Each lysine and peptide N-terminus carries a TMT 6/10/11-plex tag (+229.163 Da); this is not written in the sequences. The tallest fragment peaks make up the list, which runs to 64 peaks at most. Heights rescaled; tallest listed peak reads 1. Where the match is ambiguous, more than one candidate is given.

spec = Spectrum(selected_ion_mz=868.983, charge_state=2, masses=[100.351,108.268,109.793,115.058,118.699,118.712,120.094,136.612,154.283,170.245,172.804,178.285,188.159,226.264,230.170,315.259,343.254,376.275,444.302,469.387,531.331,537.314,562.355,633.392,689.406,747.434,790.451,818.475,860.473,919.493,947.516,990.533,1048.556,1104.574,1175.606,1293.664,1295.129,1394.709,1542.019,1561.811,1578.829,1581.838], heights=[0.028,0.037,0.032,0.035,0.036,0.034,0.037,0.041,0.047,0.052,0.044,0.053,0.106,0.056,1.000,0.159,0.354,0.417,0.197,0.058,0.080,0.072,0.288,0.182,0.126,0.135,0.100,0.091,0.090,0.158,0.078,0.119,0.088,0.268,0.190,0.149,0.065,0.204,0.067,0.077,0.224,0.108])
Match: LTSGTTEANAWK
Confidence: 0.99
Modifications: only the fixed ones
Calculated mass: 1735.9510 Da
Intensity explained: 77%
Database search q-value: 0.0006
Precursor neutral mass: 1735.951 Da
Specificity: one end was not made by the enzyme
Annotated peaks:
376.275	y1
562.355	y2
633.392	y3
747.434	y4
818.475	y5
947.516	y6
1048.556	y7
1293.664	y10
1394.709	y11
343.254	b1
444.302	b2
531.331	b3
689.406	b5
790.451	b6
919.493	b7
990.533	b8
1104.574	b9
1175.606	b10
315.259	a1
860.473	precursor-NH3++
230.170	cleaved tag

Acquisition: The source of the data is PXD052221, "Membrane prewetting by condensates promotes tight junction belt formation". The origin of the sample is Canis lupus familiaris. The sample: strain: MDCK-II. Enzymatic digestion was performed using trypsin. Acquisition was done on Orbitrap Fusion Lumos.